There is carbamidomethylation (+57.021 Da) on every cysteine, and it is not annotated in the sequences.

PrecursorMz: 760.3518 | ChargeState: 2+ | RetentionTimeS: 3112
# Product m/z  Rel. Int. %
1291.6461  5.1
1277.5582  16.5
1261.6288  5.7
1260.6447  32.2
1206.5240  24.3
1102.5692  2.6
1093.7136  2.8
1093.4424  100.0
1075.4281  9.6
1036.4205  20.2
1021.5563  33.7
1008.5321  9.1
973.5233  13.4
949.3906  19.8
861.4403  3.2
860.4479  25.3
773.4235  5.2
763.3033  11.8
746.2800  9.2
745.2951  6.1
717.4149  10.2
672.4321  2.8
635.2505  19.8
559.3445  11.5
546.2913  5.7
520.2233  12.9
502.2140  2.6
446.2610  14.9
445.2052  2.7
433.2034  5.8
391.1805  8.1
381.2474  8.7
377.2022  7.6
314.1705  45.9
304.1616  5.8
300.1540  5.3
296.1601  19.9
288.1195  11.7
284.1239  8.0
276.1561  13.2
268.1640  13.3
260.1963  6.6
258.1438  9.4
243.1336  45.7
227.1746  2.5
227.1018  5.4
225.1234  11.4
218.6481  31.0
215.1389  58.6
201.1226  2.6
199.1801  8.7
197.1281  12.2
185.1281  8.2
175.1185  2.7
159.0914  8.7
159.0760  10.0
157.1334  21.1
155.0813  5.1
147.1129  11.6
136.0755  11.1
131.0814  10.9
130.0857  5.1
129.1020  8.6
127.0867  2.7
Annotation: 129.1020 [y1-H2O], 130.0857 [y1-NH3], 147.1129 [y1], 157.1334 [internal LA-CO], 159.0914 [immonium W], 185.1281 [internal LA], 215.1389 [a2], 225.1234 [b2-H2O], 243.1336 [b2], 258.1438 [y2-H2O], 276.1561 [y2], 296.1601 [b3-H2O], 314.1705 [b3], 391.1805 [y3], 502.2140 [y4-H2O], 520.2233 [y4], 635.2505 [y5], 745.2951 [y6-H2O], 746.2800 [y6-NH3], 763.3033 [y6], 949.3906 [y7], 1036.4205 [y8], 1075.4281 [y9-H2O], 1093.4424 [y9], 1206.5240 [y10], 1277.5582 [y11]
Best candidate: ELAIGSWQDEDEK - 99%
Modifications: none
Calculated monoisotopic mass: 1518.6838 Da
Error: +3.4 ppm
Protein: LD33138p (Mtx2, Q9VW58)
Location: 101-113
Observed mass: 1518.689 Da
Order not fixed by the main ion series: E1-L2

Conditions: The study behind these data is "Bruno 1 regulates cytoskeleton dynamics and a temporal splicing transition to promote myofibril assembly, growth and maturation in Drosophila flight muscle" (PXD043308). Sample from Drosophila melanogaster. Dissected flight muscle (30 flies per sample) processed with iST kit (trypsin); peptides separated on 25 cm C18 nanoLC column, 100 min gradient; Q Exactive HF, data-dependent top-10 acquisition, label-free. Conditions of this sample: material: flight muscle. The protein sample was treated with trypsin for digestion. For these measurements the instrument was Q Exactive HF and fragmentation was done by HCD.